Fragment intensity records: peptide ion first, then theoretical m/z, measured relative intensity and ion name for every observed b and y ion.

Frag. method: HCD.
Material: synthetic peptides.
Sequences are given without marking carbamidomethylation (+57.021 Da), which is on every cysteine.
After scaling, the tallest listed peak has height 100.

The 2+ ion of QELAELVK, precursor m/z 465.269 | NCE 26
147.113  37 (y1)
246.181  19 (y2)
258.108  15 (b2)
336.718  38 (y6++)
359.265  31 (y3)
371.193  4 (b3)
442.230  1 (b4)
488.308  51 (y4)
559.345  100 (y5)
571.272  2 (b5)
672.429  73 (y6)
684.356  2 (b6)
801.472  9 (y7)

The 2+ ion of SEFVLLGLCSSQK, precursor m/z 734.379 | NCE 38
147.113  85 (y1)
217.082  99 (b2)
362.203  24 (y3)
364.150  95 (b3)
449.235  33 (y4)
463.219  22 (b4)
609.266  39 (y5)
689.387  15 (b6)
722.350  17 (y6)
779.372  100 (y7)
892.456  59 (y8)
1005.540  41 (y9)

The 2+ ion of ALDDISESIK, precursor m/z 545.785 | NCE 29
147.113  3 (y1)
185.128  28 (b2)
260.197  2 (y2)
300.155  7 (b3)
338.697  1 (y6++)
347.229  6 (y3)
415.182  7 (b4)
476.271  3 (y4)
510.266  3 (y9++)
528.266  1 (b5)
563.304  24 (y5)
615.298  1 (b6)
676.388  14 (y6)
791.415  21 (y7)
831.373  1 (b8)
906.441  100 (y8)
1019.526  3 (y9)

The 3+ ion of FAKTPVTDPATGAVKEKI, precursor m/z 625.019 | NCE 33
132.102  11 (y1)
219.113  19 (b2)
260.197  26 (y2)
273.158  9 (b5++)
322.692  4 (b6++)
344.224  5 (y6++)
347.208  33 (b3)
372.734  10 (y7++)
373.216  5 (b7++)
389.239  11 (y3)
423.258  25 (y8++)
430.729  28 (b8++)
448.255  100 (b4)
458.777  4 (y9++)
479.256  20 (b9++)
507.303  73 (y10++)
514.774  6 (b10++)
517.334  37 (y4)
545.308  9 (b5)
564.817  5 (y11++)
593.809  3 (b12++)
615.340  10 (y12++)
616.403  20 (y5)
644.377  20 (b6)
687.440  12 (y6)
713.401  58 (y14++)
744.461  56 (y7)
763.925  16 (y15++)
827.972  4 (y16++)
845.509  71 (y8)
860.451  62 (b8)
916.546  26 (y9)
1013.599  56 (y10)
1028.541  8 (b10)
1128.626  8 (y11)
1229.674  14 (y12)
1328.742  3 (y13)

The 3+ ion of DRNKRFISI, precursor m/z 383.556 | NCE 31
132.102  76 (y1)
219.134  36 (y2)
272.135  8 (b2)
335.691  100 (b5++)
386.178  7 (b3)
409.225  61 (b6++)
465.767  45 (b7++)
509.283  66 (b8++)
514.273  7 (b4)
817.443  3 (b6)

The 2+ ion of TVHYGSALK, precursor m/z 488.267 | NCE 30
147.113  14 (y1)
201.123  10 (b2)
260.197  3 (y2)
338.182  17 (b3)
388.208  100 (y7++)
437.743  6 (y8++)
475.287  8 (y5)
501.246  4 (b4)
638.351  20 (y6)
716.336  6 (b7)
775.410  26 (y7)
829.420  5 (b8)

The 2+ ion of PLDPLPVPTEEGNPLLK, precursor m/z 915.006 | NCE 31
147.113  7 (y1)
211.144  22 (b2)
260.197  5 (y2)
326.171  100 (b3)
423.224  29 (b4)
470.334  15 (y4)
536.308  42 (b5)
549.295  23 (y10++)
584.377  2 (y5)
633.361  4 (b6)
641.398  6 (y6)
647.356  13 (y12++)
703.898  3 (y13++)
732.429  17 (b7)
752.424  14 (y14++)
770.441  4 (y7)
809.938  6 (y15++)
899.483  3 (y8)
1000.531  3 (y9)
1097.584  70 (y10)
1196.652  6 (y11)
1293.705  92 (y12)
1359.679  5 (b13)
1406.789  4 (y13)
1503.842  20 (y14)
1618.869  3 (y15)

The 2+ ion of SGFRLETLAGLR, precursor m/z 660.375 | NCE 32
145.061  4 (b2)
175.119  100 (y1)
288.203  4 (y2)
292.129  13 (b3)
345.224  17 (y3)
396.206  2 (b7++)
416.262  31 (y4)
448.230  34 (b4)
452.748  3 (b8++)
488.267  3 (b9++)
514.814  9 (y9++)
516.777  7 (b10++)
529.346  20 (y5)
561.314  5 (b5)
588.348  9 (y10++)
616.859  6 (y11++)
630.393  88 (y6)
690.357  41 (b6)
759.436  79 (y7)
791.405  17 (b7)
872.520  95 (y8)
904.489  28 (b8)
975.526  41 (b9)
1032.547  61 (b10)
1145.631  41 (b11)

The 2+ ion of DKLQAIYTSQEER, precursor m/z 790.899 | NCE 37
175.119  36 (y1)
244.129  40 (b2)
304.162  33 (y2)
357.213  32 (b3)
433.204  6 (y3)
467.256  3 (b8++)
485.272  4 (b4)
556.309  6 (b5)
561.263  6 (y4)
648.295  20 (y5)
669.393  3 (b6)
749.342  39 (y6)
912.406  97 (y7)
1025.490  63 (y8)
1096.527  100 (y9)
1224.585  70 (y10)
1337.670  33 (y11)

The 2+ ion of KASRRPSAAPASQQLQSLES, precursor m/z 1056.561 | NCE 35
443.272  11 (b4)
563.267  5 (y5)
590.831  4 (b12++)
599.374  23 (b5)
654.860  24 (b13++)
718.889  23 (b14++)
775.432  23 (b15++)
839.461  33 (b16++)
854.495  4 (b8)
882.977  14 (b17++)
913.479  7 (y17++)
925.533  49 (b9)
939.519  15 (b18++)
956.995  8 (y18++)
992.514  7 (y19++)
1004.040  100 (b19++)
1187.590  6 (y11)

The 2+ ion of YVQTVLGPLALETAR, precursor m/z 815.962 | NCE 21
175.119  1 (y1)
246.156  1 (y2)
263.139  4 (b2)
347.204  2 (y3)
391.198  13 (b3)
435.756  1 (y8++)
476.246  3 (y4)
492.245  12 (b4)
520.809  1 (y10++)
570.343  1 (y11++)
589.330  4 (y5)
591.314  30 (b5)
620.867  1 (y12++)
660.367  3 (y6)
684.896  18 (y13++)
704.398  24 (b6)
734.430  1 (y14++)
761.419  11 (b7)
773.452  1 (y7)
870.504  36 (y8)
927.526  83 (y9)
971.556  1 (b9)
1040.610  100 (y10)
1042.593  1 (b10)
1139.678  9 (y11)
1155.677  1 (b11)
1240.726  11 (y12)
1284.720  1 (b12)
1368.785  2 (y13)
1385.767  1 (b13)